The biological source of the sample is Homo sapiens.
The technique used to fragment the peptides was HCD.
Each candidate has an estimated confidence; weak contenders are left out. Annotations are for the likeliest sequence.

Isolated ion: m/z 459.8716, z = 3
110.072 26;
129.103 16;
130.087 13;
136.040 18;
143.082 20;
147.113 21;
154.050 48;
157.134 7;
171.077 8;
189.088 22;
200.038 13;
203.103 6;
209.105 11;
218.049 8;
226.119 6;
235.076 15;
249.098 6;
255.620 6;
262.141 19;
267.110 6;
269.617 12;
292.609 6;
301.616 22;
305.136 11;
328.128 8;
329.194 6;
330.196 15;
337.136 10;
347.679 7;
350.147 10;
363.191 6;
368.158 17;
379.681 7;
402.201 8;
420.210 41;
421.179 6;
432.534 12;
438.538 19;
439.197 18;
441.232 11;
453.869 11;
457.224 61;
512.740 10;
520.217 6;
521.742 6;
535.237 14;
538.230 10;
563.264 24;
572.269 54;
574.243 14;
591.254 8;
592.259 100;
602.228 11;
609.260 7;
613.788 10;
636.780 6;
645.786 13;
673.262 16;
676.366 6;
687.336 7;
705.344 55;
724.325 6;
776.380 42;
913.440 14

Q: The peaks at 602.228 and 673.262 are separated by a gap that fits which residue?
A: The gap comes to 71.034. The residue that fits is alanine (A), residue mass 71.037.

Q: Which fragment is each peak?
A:
147.113 y1 +K
262.141 y2 +D
363.191 y3 +T
420.210 y4 +G
535.237 y5 +D
592.259 y6 +G
705.344 y7 +L
776.380 y8 +A
913.440 y9 +H
457.224 y9^2
521.742 y10^2 +E
572.269 y11^2 +T
645.786 y12^2 +M[+15.9949]
235.076 b2 +SM[+15.9949]
602.228 b5 +TEH
301.616 b5^2
673.262 b6 +A
337.136 b6^2
129.103 y1-18
130.087 y1-17
402.201 y4-18
574.243 y6-18
687.336 y7-18
512.740 y10-18^2
563.264 y11-18^2
613.788 y12-64^2
636.780 y12-18^2
171.077 b2-64
538.230 b5-64
292.609 b5-18^2
328.128 b6-18^2
438.538 precursor-64^3
453.869 precursor-18^3
209.105 int HA
249.098 int EH-18
267.110 int EH
350.147 int TEH-18
368.158 int TEH
439.197 int TEHA
110.072 imm. H

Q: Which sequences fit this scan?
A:
- SM[+15.9949]TEHALGDGTDK - 99%

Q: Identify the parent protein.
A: Protein Smaug homolog 2 (SAMD4B, Q5PRF9), residues 678 to 690.

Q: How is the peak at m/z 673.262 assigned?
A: That peak, m/z 673.262, is b6: the first 6 residues (SMTEHA), charge 1+.

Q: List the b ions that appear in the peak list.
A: b2, b5 and b6.

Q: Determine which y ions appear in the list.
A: y1, y2, y3, y4, y5, y6, y7, y8, y9, y10, y11 and y12.